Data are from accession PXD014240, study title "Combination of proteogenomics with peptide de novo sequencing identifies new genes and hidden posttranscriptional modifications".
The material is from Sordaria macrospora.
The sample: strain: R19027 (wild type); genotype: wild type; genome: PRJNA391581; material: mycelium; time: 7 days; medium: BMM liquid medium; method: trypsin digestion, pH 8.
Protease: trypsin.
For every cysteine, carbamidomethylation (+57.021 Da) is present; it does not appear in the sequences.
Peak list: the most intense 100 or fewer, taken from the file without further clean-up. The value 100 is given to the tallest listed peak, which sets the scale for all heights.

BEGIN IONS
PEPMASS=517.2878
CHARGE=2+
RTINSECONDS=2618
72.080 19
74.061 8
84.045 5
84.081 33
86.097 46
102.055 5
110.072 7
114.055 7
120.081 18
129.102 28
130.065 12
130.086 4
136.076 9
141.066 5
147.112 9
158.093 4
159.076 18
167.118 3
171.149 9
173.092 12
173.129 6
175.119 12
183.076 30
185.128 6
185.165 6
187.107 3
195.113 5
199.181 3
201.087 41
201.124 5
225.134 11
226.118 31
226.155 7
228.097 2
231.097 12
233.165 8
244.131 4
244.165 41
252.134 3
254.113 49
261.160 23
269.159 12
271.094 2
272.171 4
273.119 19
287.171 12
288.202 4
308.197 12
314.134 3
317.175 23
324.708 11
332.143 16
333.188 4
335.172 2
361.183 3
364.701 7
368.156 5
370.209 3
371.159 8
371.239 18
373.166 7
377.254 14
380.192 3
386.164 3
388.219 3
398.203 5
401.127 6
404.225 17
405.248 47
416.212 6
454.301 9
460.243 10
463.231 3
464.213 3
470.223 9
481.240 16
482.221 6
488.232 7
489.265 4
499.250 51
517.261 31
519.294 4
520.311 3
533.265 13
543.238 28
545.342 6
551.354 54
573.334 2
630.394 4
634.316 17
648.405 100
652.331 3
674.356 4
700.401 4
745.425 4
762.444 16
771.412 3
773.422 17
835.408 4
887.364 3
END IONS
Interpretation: [Acetyl]-ASANPPPIPK, firm
Theoretical neutral mass: 1032.5604 Da
Explained intensity: 46%
Backbone bonds with an ion: 8 of 9
Taxon: Sordaria macrospora
Residues whose order the peaks leave open: P7-I8
Annotation: 84.081 is immonium K-NH3; 86.097 is immonium L/I; 114.055 is b1; 129.102 is y1-H2O; 130.086 is y1-NH3; 147.112 is y1; 173.092 is a2; 183.076 is b2-H2O; 201.087 is b2; 226.155 is y2-H2O; 244.131 is a3; 244.165 is y2; 254.113 is b3-H2O; 273.119 is int. SAN; 308.197 is int. PPI; 324.708 is y6++; 368.156 is b4-H2O; 380.192 is int. ANPP; 386.164 is b4; 405.248 is int. PPPI; 454.301 is y4; 551.354 is y5; 648.405 is y6; 745.425 is y7-NH3; 762.444 is y7